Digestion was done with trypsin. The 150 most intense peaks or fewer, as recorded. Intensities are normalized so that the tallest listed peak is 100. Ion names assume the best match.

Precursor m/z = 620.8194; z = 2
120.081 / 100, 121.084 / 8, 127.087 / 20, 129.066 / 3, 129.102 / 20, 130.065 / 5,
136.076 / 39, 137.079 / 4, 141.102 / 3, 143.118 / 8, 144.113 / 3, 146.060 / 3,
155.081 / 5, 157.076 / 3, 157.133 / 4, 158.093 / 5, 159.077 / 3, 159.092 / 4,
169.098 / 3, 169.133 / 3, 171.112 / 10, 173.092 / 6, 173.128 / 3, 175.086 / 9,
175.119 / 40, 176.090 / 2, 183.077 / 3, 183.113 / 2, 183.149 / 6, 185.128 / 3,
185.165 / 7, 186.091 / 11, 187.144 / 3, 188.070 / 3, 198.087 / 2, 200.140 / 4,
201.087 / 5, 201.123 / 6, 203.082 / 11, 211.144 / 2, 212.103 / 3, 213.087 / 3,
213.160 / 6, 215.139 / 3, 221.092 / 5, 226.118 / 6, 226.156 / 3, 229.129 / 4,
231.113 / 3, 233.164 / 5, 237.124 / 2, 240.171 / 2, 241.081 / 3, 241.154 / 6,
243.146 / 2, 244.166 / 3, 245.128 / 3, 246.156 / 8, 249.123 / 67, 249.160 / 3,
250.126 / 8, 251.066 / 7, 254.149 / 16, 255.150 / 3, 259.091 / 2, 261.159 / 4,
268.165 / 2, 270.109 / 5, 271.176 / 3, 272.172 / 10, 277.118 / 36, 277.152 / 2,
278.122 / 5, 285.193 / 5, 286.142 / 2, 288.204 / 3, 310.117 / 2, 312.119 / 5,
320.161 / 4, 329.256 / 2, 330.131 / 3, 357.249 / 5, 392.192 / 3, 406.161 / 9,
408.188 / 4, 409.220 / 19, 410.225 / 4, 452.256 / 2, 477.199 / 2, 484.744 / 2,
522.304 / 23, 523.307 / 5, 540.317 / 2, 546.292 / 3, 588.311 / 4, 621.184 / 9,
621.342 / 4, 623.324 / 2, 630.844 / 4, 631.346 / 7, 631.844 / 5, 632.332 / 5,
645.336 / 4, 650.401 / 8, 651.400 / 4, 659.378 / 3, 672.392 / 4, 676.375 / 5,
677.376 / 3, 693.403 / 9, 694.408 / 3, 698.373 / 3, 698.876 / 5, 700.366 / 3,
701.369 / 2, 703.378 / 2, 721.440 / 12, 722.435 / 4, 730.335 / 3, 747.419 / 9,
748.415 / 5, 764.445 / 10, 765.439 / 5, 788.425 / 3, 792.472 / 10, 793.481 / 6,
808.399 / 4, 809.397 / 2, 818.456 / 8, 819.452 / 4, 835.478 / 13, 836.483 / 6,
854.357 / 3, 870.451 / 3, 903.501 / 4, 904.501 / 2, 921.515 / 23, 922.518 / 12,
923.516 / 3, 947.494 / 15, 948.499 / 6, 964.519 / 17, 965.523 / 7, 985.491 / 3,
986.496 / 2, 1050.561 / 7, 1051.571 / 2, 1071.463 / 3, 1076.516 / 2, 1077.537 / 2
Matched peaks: 175.119 y1 +R | 246.156 y2 +A | 409.220 y3 +Y | 522.304 y4 +L | 693.403 y5 +K(+43.01) | 764.445 y6 +A | 835.478 y7 +A | 964.519 y8 +E | 277.118 b2 +FE | 406.161 b3 +E | 477.199 b4 +A | 158.093 y1-NH3 | 229.129 y2-NH3 | 392.192 y3-NH3 | 676.375 y5-NH3 | 747.419 y6-NH3 | 818.456 y7-NH3 | 947.494 y8-NH3 | 249.123 a2 | 173.092 internal-EA-CO | 183.077 internal-EA-H2O | 201.087 internal-EA | 241.081 internal-EE-H2O | 243.146 internal-AK(+43.01) | 259.091 internal-EE | 285.193 internal-K(+43.01)L | 312.119 internal-EEA-H2O | 330.131 internal-EEA | 120.081 imm(F) | 136.076 imm(Y) | 121.084 imm(F) 13C | 137.079 imm(Y) 13C | 250.126 a2 13C | 278.122 b2 13C | 410.225 y3 13C | 523.307 y4 13C | 677.376 y5-NH3 13C | 694.408 y5 13C | 819.452 y7-NH3 13C | 836.483 y7 13C | 948.499 y8-NH3 13C | 965.523 y8 13C
Sequences that fit:
1. FEEAAK(+43.01)LYAR - 90%
Mods: carbamylation on K6
Precursor error: -0.4 ppm
Intensity explained: 51%
Cleavages seen: 8 of 9
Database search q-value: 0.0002
Source protein: Intraflagellar transport protein 122 homolog (PTSG_11988, F2U4R0)
Neutral mass: 1239.624 Da
Stretches of unproven order: F1-E2